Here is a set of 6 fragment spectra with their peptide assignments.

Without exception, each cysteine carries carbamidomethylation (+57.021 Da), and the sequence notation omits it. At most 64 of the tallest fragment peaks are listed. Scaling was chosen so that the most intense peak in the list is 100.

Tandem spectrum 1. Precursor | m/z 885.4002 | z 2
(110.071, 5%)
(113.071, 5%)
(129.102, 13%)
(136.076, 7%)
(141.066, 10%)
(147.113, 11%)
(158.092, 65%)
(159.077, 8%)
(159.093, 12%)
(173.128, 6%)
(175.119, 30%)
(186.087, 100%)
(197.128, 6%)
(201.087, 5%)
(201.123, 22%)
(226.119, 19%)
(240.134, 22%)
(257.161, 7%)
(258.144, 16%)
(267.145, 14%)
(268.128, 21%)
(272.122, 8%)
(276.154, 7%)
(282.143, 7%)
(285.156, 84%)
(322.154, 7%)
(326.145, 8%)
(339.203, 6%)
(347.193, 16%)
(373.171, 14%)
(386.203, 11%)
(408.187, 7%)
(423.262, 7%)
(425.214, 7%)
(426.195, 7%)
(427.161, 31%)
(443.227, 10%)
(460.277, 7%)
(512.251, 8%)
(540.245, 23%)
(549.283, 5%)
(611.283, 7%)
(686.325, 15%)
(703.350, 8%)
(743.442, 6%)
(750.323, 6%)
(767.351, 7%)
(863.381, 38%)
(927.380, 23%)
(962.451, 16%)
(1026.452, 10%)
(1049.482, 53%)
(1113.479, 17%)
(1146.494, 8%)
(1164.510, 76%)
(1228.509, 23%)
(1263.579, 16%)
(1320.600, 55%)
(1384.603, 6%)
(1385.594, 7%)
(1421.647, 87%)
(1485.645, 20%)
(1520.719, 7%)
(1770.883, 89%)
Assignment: NAVTGVDSVCW[Dioxidation]NLM[Oxidation]R (confidence 0.90)
Modifications: dioxidation on W11 and oxidation on M14
Cleavages seen: 12 of 14
Order not shown by the fragments: N1-A2, N12-L13
Labelled peaks: [(158.09, "a2"), (159.09, "imm. W"), (175.12, "y1"), (186.09, "b2"), (240.13, "internal VTG-18"), (257.16, "a3"), (258.14, "internal VTG"), (267.15, "b3-18"), (268.13, "b3-17"), (272.12, "internal GVD"), (285.16, "b3"), (322.15, "y2"), (373.17, "internal TGVD"), (386.20, "b4"), (425.21, "b5-18"), (426.20, "b5-17"), (443.23, "b5"), (549.28, "y4"), (703.35, "y5-64"), (750.32, "y5-17"), (767.35, "y5"), (863.38, "y6-64"), (927.38, "y6"), (962.45, "y7-64"), (1026.45, "y7"), (1049.48, "y8-64"), (1113.48, "y8"), (1164.51, "y9-64"), (1228.51, "y9"), (1263.58, "y10-64"), (1320.60, "y11-64"), (1384.60, "y11"), (1421.65, "y12-64"), (1485.65, "y12"), (1520.72, "y13-64")]

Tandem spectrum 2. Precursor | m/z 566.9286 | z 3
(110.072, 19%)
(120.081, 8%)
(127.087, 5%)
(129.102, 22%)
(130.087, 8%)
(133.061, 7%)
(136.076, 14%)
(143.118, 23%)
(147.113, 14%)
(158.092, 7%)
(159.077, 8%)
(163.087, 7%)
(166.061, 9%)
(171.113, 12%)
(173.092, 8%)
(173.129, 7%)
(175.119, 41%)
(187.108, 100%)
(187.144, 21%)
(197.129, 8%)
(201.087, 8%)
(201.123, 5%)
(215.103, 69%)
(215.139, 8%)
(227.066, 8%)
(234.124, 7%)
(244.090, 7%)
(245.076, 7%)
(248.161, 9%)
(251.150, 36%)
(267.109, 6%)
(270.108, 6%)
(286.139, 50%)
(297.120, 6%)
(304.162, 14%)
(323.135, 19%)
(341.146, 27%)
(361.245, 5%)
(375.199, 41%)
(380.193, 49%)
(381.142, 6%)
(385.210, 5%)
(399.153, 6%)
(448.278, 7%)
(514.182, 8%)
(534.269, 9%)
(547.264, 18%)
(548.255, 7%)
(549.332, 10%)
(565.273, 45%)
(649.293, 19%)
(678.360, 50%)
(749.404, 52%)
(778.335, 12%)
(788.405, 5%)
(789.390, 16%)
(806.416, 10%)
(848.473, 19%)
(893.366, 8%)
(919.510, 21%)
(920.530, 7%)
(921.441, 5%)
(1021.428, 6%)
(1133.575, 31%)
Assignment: LHEPGDEDQLW[Trp->Kynurenin]AER (confidence 0.90)
Modifications: oxidation to kynurenine on W11
Cleavages seen: 11 of 13
Order not shown by the fragments: L1-H2, P4-G5
Labelled peaks: [(110.07, "imm. H"), (158.09, "y1-17"), (175.12, "y1"), (251.15, "b2"), (270.11, "internal PGD"), (304.16, "y2"), (375.20, "y3"), (380.19, "b3"), (399.15, "internal EPGD"), (514.18, "internal PGDED"), (534.27, "b5"), (547.26, "y4-18"), (565.27, "y4"), (649.29, "b6"), (678.36, "y5"), (778.34, "b7"), (788.41, "y6-18"), (789.39, "y6-17"), (806.42, "y6"), (893.37, "b8"), (921.44, "y7"), (1021.43, "b9")]

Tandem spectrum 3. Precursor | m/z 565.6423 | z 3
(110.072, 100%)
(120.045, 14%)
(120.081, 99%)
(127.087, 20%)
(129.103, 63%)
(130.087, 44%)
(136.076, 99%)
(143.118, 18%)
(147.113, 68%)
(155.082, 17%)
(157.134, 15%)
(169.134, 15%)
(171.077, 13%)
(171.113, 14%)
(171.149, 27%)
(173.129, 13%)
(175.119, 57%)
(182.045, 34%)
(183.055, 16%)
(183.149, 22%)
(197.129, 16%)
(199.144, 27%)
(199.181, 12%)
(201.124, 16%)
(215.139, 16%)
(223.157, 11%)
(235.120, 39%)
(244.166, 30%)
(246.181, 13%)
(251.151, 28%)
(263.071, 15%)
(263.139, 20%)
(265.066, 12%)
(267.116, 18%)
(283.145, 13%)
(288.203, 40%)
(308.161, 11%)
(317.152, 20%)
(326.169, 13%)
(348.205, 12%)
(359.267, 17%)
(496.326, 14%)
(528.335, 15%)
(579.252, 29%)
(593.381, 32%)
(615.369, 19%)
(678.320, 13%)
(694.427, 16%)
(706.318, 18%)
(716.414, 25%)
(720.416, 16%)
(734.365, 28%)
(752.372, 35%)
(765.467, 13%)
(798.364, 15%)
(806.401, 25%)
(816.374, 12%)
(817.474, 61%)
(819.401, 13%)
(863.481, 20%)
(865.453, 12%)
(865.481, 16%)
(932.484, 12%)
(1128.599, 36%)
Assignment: GPYHLTM[Oxidation]LATPHLVK isolated at M+1 (confidence 0.95)
Modifications: oxidation on M7
Cleavages seen: 9 of 14
Organism: Spodoptera frugiperda
Order not shown by the fragments: G1-P2, Y3-M7
Labelled peaks: [(110.07, "imm. H"), (127.09, "a2"), (129.10, "y1-18"), (130.09, "y1-17"), (136.08, "imm. Y"), (147.11, "y1"), (155.08, "b2"), (246.18, "y2"), (326.17, "b6-18(2+)"), (348.21, "internal PHL"), (359.27, "y3"), (496.33, "y4"), (593.38, "y5"), (694.43, "y6"), (752.37, "b7-64"), (765.47, "y7"), (798.36, "b7-18"), (816.37, "b7")]

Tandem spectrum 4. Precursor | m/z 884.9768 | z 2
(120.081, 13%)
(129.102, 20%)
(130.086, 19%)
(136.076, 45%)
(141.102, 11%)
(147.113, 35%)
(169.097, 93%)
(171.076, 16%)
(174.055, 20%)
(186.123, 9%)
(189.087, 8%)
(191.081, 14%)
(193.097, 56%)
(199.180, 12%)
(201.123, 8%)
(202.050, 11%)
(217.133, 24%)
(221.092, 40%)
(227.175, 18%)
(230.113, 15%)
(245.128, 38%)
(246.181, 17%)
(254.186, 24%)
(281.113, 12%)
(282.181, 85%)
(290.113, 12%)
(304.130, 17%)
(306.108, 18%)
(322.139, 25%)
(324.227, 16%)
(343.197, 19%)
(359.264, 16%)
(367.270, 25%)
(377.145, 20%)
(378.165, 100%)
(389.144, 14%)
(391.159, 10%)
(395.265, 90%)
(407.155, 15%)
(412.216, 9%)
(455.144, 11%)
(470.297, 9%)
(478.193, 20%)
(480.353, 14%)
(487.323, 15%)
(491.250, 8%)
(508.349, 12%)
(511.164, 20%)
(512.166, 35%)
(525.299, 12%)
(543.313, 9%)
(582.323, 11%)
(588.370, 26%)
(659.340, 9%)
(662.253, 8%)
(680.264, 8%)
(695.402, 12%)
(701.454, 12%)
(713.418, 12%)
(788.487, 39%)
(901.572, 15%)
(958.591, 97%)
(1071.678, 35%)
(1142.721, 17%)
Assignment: GYTSW[Dioxidation]AIGLSLTQLVK (confidence 0.90)
Modifications: dioxidation on W5
Cleavages seen: 13 of 15
Order not shown by the fragments: G1-Y2, S4-W5
Labelled peaks: [(129.10, "y1-18"), (130.09, "y1-17"), (136.08, "imm. Y"), (147.11, "y1"), (193.10, "a2"), (221.09, "b2"), (246.18, "y2"), (304.13, "b3-18"), (322.14, "b3"), (343.20, "internal LTQ"), (359.26, "y3"), (377.15, "internal SW[Dioxidation]A"), (389.14, "internal TSW[Dioxidation]-18"), (391.16, "b4-18"), (407.16, "internal TSW[Dioxidation]"), (470.30, "y4-17"), (478.19, "internal TSW[Dioxidation]A"), (487.32, "y4"), (588.37, "y5"), (680.26, "b6-18"), (701.45, "y6"), (788.49, "y7"), (901.57, "y8"), (958.59, "y9"), (1071.68, "y10"), (1142.72, "y11")]

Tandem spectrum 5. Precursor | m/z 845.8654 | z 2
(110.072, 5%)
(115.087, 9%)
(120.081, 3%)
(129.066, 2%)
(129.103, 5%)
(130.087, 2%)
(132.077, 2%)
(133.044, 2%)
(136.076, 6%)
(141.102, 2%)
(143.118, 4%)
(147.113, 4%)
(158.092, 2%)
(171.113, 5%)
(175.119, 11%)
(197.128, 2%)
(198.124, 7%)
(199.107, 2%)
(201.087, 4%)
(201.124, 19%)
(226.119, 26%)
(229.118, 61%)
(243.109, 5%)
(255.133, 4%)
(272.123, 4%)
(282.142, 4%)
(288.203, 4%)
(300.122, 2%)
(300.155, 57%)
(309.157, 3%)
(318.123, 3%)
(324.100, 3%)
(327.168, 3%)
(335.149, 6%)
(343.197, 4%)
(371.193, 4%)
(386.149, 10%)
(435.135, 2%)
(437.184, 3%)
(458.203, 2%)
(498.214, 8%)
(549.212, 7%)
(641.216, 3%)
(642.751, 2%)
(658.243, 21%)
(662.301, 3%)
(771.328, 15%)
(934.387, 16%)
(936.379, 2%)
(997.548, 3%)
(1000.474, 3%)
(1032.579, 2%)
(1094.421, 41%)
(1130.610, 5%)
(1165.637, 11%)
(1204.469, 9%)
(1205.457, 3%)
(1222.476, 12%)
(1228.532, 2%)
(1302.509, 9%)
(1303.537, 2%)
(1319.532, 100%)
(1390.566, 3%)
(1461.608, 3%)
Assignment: VEAAPQCYICYCR isolated at M+1 (confidence 0.99)
Modifications: only the fixed ones
Cleavages seen: 11 of 12
Order not shown by the fragments: V1-E2
Labelled peaks: [(133.04, "imm. C(cam)"), (136.08, "imm. Y"), (158.09, "y1-17"), (175.12, "y1"), (198.12, "internal PQ-28"), (201.09, "internal EA"), (201.12, "a2"), (226.12, "internal PQ"), (229.12, "b2"), (272.12, "internal EAA"), (282.14, "b3-18"), (300.16, "b3"), (318.12, "y2-17"), (324.10, "internal CY"), (335.15, "y2"), (343.20, "a4"), (371.19, "b4"), (386.15, "internal PQC"), (437.18, "internal CYI"), (498.21, "y3"), (549.21, "internal PQCY"), (641.22, "y4-17"), (658.24, "y4"), (662.30, "internal PQCYI"), (771.33, "y5"), (934.39, "y6"), (1094.42, "y7"), (1205.46, "y8-17"), (1222.48, "y8"), (1302.51, "y9-17"), (1319.53, "y9"), (1390.57, "y10"), (1461.61, "y11")]

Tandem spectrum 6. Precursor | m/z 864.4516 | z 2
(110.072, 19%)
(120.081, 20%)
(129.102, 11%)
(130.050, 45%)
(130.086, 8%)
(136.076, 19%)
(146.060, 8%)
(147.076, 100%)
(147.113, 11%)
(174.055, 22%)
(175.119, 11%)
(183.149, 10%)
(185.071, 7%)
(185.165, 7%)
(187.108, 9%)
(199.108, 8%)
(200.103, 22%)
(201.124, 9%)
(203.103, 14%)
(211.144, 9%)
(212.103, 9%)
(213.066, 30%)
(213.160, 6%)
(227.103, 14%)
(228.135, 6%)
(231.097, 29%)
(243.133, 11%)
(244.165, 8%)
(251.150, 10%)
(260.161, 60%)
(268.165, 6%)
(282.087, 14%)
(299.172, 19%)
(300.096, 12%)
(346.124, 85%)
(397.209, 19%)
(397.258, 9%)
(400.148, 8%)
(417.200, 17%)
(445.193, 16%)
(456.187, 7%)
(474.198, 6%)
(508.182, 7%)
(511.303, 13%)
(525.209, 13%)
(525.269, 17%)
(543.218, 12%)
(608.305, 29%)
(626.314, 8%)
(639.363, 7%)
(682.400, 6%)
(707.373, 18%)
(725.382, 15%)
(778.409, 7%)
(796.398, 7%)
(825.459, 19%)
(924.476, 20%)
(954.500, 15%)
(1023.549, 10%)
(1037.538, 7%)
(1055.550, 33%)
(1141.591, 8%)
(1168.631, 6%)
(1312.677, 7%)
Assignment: INWGSLTESVQNHIK isolated at M+2 (confidence 0.99)
Modifications: none
Cleavages seen: 10 of 14
Order not shown by the fragments: I1-N2, G4-S5, S9-V10, H13-I14
Labelled peaks: [(110.07, "imm. H"), (129.10, "y1-18"), (130.09, "y1-17"), (147.11, "y1"), (228.14, "b2"), (397.26, "y3"), (511.30, "y4"), (639.36, "y5"), (825.46, "y7"), (954.50, "y8"), (1037.54, "y9-18"), (1055.55, "y9"), (1168.63, "y10"), (1312.68, "y12")]

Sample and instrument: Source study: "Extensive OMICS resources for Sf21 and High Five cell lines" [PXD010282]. Species listed for the study: Spodoptera frugiperda and Trichoplusia ni. For digestion, trypsin was used. The peak lists were processed by MaxQuant, which moves fragments of known charge to their 1+ m/z.